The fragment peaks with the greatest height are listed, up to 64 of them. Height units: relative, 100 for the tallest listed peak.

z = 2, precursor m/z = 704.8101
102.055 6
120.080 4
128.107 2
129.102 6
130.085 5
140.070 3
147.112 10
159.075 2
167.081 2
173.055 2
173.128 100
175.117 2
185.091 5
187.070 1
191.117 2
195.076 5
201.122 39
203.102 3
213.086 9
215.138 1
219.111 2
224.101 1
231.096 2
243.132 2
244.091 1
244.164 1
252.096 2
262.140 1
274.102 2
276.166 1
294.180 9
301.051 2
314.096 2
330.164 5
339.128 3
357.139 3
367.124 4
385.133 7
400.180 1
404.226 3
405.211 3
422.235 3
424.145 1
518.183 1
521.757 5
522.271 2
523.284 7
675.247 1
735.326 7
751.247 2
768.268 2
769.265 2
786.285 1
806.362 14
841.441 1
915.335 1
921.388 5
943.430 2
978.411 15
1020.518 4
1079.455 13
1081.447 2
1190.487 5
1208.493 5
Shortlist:
1) SLETGDAN(-nh3)DTQFK, probability 0.75
2) something else, probability 0.25
Ion assignments: 102.055 Imm-E, 120.080 Imm-F, 129.102 y1-H2O, 130.085 y1-NH3, 147.112 y1, 159.075 int. TG, 173.055 int. GD, 173.128 a2, 187.070 int. DA, 201.122 b2, 203.102 int. ET-CO, 213.086 int. ET-H2O, 215.138 int. LE-CO, 231.096 int. ET, 243.132 int. LE, 244.091 int. GDA, 274.102 int. TGD, 294.180 y2, 314.096 int. N(-nh3)DT, 330.164 b3, 385.133 int. AN(-nh3)DT, 404.226 y3-H2O, 405.211 y3-NH3, 422.235 y3, 523.284 y4, 735.326 y6, 806.362 y7, 921.388 y8, 978.411 y9, 1079.455 y10, 1190.487 y11-H2O, 1208.493 y11

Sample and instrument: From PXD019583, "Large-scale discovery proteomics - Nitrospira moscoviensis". Origin (species): Nitrospira moscoviensis. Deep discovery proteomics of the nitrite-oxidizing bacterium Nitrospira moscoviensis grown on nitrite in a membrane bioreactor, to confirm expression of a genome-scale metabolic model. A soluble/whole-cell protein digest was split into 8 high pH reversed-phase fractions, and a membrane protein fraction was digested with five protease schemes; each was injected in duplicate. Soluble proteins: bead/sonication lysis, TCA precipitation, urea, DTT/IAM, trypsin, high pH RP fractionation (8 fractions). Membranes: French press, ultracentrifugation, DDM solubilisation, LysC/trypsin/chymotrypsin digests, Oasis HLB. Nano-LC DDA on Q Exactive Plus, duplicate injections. Recorded for this sample: run type: fraction series; strain: M-1; genome: NZ_CP011801.1; material: cells; medium: NOB mineral salts medium with nitrite; setting: membrane bioreactor, steady state; extract: soluble protein fraction, high pH reversed-phase fractionated; fraction: high pH fraction 2. Digestion of the proteins employed trypsin.